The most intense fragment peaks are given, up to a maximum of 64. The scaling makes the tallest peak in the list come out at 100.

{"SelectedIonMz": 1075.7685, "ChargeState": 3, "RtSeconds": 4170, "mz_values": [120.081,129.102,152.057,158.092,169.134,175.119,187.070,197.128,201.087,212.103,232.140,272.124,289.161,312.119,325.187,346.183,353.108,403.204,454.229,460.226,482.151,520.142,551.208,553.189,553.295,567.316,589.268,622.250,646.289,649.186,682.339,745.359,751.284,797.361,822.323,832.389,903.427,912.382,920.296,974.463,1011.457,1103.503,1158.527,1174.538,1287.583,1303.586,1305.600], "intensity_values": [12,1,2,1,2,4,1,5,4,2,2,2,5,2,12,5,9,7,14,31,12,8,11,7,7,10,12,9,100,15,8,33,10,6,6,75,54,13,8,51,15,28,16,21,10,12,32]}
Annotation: y1 +R = 175.119, y2 +G = 232.140, y3 +G = 289.161, y4 +G = 346.183, y5 +G = 403.204, y6 +G = 460.226, y7 +E = 589.268, y8 +G = 646.289, y9 +V = 745.359, y10 +S = 832.389, y11 +A = 903.427, y12 +A = 974.463, y13 +E = 1103.503, y14 +A = 1174.538, y15 +E = 1303.586, b2 +VP = 197.128, b5 +VQE = 553.295, b9 = 1011.457, b10 +F = 1158.527, b11 +F = 1305.600, y1-NH3 = 158.092, b11-H2O = 1287.583, a2 = 169.134, int(GE) = 187.070, int(EA) = 201.087, int(AEA) = 272.124, int(PVQ) = 325.187, int(PVQE) = 454.229, int(PVQEI) = 567.316, int(PVQEID) = 682.339, imm. F = 120.081
Interpretation: VPVQEIDDDFFPS(+79.97)S(+79.97)GEEAEAASVGEGGGGGR (99%)
Mass error: -0.7 ppm
Bonds covered: 20 of 30
Protein match: DNA excision repair protein ERCC-6 (ERCC6, Q03468)
Residues: 417-447
Observed mass: 3224.284 Da

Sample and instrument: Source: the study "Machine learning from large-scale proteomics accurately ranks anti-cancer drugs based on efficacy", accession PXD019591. Derived from Homo sapiens. The sample: material: cancer cell line. Enzyme used for proteolysis: trypsin. Data acquired on Q Exactive Plus.